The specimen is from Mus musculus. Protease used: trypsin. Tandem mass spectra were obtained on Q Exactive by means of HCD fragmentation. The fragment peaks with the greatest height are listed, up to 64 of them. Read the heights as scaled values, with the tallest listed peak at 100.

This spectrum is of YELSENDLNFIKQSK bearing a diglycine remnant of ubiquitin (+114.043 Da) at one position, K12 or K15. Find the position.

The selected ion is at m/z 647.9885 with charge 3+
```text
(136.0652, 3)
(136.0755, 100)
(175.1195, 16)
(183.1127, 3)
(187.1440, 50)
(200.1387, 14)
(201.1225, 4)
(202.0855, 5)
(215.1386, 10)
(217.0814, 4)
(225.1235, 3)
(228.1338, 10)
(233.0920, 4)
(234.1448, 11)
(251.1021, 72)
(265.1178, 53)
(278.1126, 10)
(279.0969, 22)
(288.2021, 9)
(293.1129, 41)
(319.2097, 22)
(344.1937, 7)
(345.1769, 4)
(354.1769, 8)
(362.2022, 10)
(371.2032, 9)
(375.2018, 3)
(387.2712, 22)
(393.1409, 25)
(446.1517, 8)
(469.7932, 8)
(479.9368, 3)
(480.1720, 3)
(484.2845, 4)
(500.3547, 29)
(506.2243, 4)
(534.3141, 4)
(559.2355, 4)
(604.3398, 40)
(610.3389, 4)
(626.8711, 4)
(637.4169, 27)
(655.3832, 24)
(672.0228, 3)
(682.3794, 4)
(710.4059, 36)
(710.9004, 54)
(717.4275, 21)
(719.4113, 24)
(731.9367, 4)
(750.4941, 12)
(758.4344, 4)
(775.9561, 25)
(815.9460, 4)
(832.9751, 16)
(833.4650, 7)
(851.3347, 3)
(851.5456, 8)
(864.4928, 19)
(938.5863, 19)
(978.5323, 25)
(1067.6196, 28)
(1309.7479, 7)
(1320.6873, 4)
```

What is seen for y2 at 234.1448 and y3 at 362.2022 fits K12 and does not fit K15. The site of modification is K12; the peptide is YELSENDLNFIK[GG]QSK.

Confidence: almost certain, 99%
Fragment ions:
* 136.0755 = imm(Y)
* 265.1178 = a2
* 293.1129 = b2
* 604.3398 = y4
* 978.5323 = y7
* 717.4275 = y5
* 864.4928 = y6
* 234.1448 = y2
* 362.2022 = y3
* 446.1517 = int(SEND)
* 344.1937 = y3-H2O
* 484.2845 = int(IK[GG]Q)
* 345.1769 = y3-NH3
* 1320.6873 = y10
* 851.3347 = b7
* 375.2018 = int(LNF)